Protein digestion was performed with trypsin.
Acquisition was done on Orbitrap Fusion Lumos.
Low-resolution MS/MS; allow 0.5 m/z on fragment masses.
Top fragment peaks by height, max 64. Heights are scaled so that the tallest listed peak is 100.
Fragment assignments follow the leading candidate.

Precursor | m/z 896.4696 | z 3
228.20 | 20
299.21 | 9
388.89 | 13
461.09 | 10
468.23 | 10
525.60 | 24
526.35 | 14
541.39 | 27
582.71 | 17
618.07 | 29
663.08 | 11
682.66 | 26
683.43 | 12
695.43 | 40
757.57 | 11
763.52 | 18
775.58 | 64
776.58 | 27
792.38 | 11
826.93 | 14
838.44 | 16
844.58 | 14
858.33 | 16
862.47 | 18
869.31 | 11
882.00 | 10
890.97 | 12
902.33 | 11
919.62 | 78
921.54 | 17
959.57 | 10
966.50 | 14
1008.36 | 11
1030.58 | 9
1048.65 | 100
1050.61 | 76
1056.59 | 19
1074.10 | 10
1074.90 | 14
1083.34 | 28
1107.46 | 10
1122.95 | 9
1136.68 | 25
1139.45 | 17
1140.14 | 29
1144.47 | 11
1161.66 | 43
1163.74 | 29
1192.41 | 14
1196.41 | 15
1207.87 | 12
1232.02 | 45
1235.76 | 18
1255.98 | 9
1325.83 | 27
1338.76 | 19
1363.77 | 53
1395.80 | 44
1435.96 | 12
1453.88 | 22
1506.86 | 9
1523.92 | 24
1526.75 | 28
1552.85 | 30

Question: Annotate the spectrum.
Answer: {"y5": 541.39, "y7 +PH": 775.58, "y8 +S": 862.47, "y9 +G": 919.62, "y10 +E": 1048.65, "y11 +I": 1161.66, "y12++ +Y": 663.08, "y13 +E": 1453.88, "b6": 695.43, "b7 +P": 792.38, "b8 +E": 921.54, "b9 +E": 1050.61, "b10 +I": 1163.74, "b11++ +A": 618.07, "b12 +E": 1363.77, "b12++": 682.66, "b13 +Y": 1526.75, "b19++": 1074.10, "b20++ +P": 1122.95, "b22++ +AV": 1207.87, "y7-H2O": 757.57, "y8-H2O": 844.58, "y14-H2O": 1506.86, "y7 13C": 776.58}

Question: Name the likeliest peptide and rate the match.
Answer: {"NVRPIDPEEIAEYIEGSPHPAVVR": 0.90}

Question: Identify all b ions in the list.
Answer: b6, b7, b8, b9, b10, b11, b12, b13, b19, b20 and b22.

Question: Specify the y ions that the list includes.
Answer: y5, y7, y8, y9, y10, y11, y12 and y13.

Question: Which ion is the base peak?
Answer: At m/z 1048.65: y10, corresponding to the last 10 residues (EGSPHPAVVR), charge 1+.

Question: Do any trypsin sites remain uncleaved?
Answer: Zero.